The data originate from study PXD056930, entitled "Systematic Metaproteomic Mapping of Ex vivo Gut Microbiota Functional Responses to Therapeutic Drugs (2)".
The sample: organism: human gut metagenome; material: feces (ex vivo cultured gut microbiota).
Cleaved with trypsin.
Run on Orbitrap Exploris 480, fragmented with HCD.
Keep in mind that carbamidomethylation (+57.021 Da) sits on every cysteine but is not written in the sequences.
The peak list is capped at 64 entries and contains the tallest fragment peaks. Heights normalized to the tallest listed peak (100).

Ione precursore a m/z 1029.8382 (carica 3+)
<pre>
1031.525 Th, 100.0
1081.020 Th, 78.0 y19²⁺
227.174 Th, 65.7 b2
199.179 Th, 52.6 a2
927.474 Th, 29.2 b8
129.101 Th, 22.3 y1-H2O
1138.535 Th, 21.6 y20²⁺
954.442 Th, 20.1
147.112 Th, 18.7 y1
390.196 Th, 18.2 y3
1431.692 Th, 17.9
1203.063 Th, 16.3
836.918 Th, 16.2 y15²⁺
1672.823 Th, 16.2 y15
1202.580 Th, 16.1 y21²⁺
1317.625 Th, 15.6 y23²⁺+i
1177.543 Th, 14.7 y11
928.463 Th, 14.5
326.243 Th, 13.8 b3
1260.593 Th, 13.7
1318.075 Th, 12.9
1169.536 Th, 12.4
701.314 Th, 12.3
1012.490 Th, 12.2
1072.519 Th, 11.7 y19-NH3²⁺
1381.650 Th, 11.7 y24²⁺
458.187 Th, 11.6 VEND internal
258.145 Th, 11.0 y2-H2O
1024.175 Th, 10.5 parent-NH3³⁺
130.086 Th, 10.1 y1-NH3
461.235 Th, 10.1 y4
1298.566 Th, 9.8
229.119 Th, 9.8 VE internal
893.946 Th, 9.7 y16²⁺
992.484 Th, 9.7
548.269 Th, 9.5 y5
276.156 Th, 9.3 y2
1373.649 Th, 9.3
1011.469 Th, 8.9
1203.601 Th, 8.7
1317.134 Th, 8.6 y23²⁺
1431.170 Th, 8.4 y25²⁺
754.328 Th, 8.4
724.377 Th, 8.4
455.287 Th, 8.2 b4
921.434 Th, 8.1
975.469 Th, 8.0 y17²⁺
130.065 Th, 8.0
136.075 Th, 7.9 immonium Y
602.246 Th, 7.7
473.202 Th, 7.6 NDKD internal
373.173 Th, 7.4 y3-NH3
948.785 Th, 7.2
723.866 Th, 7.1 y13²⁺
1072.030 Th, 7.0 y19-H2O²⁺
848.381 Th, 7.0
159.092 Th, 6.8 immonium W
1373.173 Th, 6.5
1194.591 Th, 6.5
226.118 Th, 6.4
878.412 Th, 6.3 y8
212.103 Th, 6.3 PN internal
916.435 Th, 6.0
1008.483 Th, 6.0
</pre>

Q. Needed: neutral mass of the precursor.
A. From (m/z − 1.00728) × 3 we get 3086.493 Da.

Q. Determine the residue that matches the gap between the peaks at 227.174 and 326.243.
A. A residue mass of 99.068, that of valine (V), matches the observed gap of 99.069.

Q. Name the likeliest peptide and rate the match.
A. LIVENDKDPNYNPELRPTTGSWSANEK
Estimated confidence: firm

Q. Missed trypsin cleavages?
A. Missed sites: 1, after K7.

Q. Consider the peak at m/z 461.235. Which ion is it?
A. m/z 461.235 represents y4, namely the last 4 residues (ANEK), charge 1+.